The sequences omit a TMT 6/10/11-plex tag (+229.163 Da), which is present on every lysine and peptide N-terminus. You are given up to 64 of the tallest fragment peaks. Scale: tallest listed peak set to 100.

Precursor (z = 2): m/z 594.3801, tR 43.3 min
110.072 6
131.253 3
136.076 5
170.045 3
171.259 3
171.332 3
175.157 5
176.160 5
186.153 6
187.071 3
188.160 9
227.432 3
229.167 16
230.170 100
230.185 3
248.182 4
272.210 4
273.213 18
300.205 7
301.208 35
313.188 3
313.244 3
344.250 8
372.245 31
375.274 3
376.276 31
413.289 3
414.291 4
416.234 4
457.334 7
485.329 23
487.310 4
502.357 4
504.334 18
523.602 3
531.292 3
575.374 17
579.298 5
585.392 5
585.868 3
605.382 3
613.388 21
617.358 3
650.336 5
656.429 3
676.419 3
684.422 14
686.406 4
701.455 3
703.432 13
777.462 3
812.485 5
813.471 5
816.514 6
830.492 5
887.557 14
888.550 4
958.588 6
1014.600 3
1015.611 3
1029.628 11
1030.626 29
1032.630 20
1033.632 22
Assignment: AALQAQK
Assignment confidence: 99%
Close rivals: none found
Modified residues: only the fixed ones; Calculated mass: 1186.7440 Da; Backbone bonds with an ion: 6 of 6; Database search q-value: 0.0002; Stretches of unproven order: none
What each peak is: 376.276 y1 | 504.334 y2 | 575.374 y3 | 703.432 y4 | 816.514 y5 | 887.557 y6 | 301.208 b1 | 372.245 b2 | 485.329 b3 | 613.388 b4 | 684.422 b5 | 812.485 b6 | 487.310 y2-NH3 | 686.406 y4-NH3 | 273.213 a1 | 344.250 a2 | 457.334 a3 | 585.392 a4 | 656.429 a5 | 585.868 precursor-NH3++ | 313.188 int. ALQ | 230.170 tag ion

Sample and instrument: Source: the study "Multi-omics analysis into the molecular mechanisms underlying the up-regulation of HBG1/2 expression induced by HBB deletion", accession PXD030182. The specimen is from Homo sapiens. The sample: strain: HUDEP2; material: cells; mixed conditions: wild type and HBB knockout. Protein digestion was performed with trypsin. Mass spectrometer: LTQ Orbitrap. Fragmentation method: HCD.